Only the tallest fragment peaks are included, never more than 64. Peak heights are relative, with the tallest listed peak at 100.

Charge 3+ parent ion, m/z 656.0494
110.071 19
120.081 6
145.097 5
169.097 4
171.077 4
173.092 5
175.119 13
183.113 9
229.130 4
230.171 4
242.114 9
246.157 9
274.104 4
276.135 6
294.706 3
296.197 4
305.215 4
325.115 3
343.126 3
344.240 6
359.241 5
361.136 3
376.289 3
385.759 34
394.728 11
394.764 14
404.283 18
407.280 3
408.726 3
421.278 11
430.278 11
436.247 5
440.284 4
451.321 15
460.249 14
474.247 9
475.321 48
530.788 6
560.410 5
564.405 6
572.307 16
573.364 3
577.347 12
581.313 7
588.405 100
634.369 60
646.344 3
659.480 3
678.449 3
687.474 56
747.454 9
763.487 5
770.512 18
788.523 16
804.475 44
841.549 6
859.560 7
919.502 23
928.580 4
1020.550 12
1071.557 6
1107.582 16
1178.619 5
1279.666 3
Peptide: (+304.21)-VALVTASTDGIGFAIAR
Assignment confidence: confident
Bonds covered: 16 of 16
Protein: Dehydrogenase/reductase SDR family member 4 (Dhrs4, Q99LB2)
Residues the ladder does not order: none
Explained peaks:
ion	m/z
immonium F	120.081
int. TA-CO	145.097
int. TA	173.092
y1+	175.119
y2-NH3+	229.130
y2+	246.157
int. TDG	274.104
int. GFA	276.135
cleaved tag	305.215
y3+	359.241
int. STDG	361.136
a1+	376.289
b1+	404.283
y4+	430.278
y14+++	460.249
b2+	475.321
a3+	560.410
y5+	577.347
b3+	588.405
y6+	634.369
a4+	659.480
b4+	687.474
y7+	747.454
b5-H2O+	770.512
b5+	788.523
y8+	804.475
b6-H2O+	841.549
b6+	859.560
y9+	919.502
b7-H2O+	928.580
y10+	1020.550
y11+	1107.582
y12+	1178.619
y13+	1279.666

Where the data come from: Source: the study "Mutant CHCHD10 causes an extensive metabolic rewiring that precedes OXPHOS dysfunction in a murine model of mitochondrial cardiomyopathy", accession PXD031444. Taxonomy: Mus musculus. Sample conditions: material: heart. Proteins were cut into peptides with trypsin. Acquired on Orbitrap Fusion Lumos with HCD.